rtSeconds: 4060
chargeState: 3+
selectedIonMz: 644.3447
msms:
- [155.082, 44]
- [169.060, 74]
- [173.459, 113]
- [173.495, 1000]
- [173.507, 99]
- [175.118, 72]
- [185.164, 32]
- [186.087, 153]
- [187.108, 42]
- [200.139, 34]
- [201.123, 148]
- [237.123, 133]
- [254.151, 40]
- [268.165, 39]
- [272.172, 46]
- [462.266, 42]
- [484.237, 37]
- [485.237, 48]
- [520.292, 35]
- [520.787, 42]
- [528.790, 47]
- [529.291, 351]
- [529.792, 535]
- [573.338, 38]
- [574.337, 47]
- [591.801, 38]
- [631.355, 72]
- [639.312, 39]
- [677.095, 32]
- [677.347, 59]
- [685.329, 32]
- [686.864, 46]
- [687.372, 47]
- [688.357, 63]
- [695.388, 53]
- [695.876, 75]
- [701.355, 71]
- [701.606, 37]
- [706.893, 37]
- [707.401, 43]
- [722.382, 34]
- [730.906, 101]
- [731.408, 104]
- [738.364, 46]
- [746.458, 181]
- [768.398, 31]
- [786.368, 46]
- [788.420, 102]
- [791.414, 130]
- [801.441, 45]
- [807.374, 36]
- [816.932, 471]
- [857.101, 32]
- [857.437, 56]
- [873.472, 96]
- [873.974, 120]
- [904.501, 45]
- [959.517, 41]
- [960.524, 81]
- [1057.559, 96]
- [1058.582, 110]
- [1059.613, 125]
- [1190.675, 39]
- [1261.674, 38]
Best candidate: ANIGDAQAMGQKPITFLR (almost certain)
Molecular formula: C84H139N25O25S
Calculated mass: 1930.0095 Da
Precursor error: +1.5 ppm
Source protein: Alanine aminotransferase 1 (PPP1R16A, A0A287BMB4)
Taxon: Sus scrofa
Neutral mass: 1930.012 Da
Residues the ladder does not order: A1-N2, M9-K12, P13-L17
What each peak is: b2-NH3+ = 169.060; y1+ = 175.118; b2+ = 186.087; y11++ = 631.355; y12++ = 695.388; y13++ = 730.906; y13++ isotope = 731.408; y6+ = 746.458; y14++ = 788.420; y15++ = 816.932; y16++ = 873.472; y16++ isotope = 873.974; y10+ = 1190.675

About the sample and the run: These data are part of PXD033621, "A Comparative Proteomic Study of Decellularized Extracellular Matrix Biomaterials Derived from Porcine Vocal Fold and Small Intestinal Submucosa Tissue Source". This sample is of Sus scrofa origin. Recorded for this sample: material: vocal fold; treatment: native (not decellularized). Proteolytic enzyme: trypsin. Which instrument? Orbitrap Fusion.